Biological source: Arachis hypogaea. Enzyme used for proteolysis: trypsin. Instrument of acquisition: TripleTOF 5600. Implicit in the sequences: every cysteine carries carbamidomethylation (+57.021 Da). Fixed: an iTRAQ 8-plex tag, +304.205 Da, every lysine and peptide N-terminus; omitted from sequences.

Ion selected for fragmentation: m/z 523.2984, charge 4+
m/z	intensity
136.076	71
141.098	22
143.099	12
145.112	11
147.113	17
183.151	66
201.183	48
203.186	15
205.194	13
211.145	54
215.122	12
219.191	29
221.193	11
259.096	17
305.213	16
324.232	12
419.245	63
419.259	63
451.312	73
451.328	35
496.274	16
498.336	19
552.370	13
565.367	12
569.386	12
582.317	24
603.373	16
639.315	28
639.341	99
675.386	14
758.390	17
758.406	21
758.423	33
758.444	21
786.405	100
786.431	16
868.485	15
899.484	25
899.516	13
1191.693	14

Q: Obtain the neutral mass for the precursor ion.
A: The neutral mass is 2089.164 Da, from (m/z − 1.00728) × 4.

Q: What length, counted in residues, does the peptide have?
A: Its length is 14 residues.

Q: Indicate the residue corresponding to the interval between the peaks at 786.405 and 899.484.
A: Taking the difference yields 113.079, in agreement with leucine or isoleucine (L/I), residue mass 113.084.

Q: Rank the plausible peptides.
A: {"NYGFLPLIGDGSTK": "near certain"}

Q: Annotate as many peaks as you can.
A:
- immonium Y, 136.076
- int(LP-CO), 183.151
- int(LP), 211.145
- whole tag, 305.213
- b1, 419.259
- y1, 451.312
- int(PLIGD), 496.274
- y2, 552.370
- b2, 582.317
- b3, 639.341
- b4, 786.405
- y6, 868.485
- b5, 899.484
- y9, 1191.693